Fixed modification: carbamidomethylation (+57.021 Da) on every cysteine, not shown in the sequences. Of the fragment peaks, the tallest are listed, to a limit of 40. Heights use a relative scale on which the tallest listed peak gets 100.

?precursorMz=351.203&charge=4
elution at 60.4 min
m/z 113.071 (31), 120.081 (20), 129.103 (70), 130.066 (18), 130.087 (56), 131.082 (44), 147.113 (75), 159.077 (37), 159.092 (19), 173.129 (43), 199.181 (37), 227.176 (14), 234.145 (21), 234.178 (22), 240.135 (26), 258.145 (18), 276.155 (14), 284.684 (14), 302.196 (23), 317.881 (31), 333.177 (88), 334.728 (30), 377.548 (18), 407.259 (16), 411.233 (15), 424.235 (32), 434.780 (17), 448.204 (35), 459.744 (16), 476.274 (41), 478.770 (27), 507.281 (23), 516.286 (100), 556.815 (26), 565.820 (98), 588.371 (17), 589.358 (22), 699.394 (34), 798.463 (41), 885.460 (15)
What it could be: {"LGTVIRKWN[+0.9840]GEK": "99%"}
Modifications: deamidation on N9 | Calculated mass: 1400.7776 Da | Explained intensity: 56% | Cleavages seen: 8 of 11
Fragment annotation:
147.113 y1
276.155 y2
333.177 y3
448.204 y4
459.744 y7^2+
516.286 y8^2+
565.820 y9^2+
377.548 y9^3+
411.233 y10^3+
129.103 y1-H2O
130.087 y1-NH3
258.145 y2-H2O
507.281 y8-H2O^2+
556.815 y9-H2O^2+
131.082 internal GT-CO
159.077 internal GT
159.092 imm. W

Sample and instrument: The material is from Homo sapiens. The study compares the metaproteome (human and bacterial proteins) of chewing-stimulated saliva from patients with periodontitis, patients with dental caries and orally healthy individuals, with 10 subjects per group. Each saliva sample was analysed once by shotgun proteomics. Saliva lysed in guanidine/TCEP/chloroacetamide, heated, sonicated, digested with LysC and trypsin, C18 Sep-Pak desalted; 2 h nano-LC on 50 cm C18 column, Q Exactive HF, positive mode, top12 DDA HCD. The sample: material: stimulated saliva; extract: LysC and trypsin digest; method: nano-LC C18 reversed phase, Q Exactive HF, top12 DDA HCD. Proteolysis was carried out with trypsin. Fragmentation used: HCD.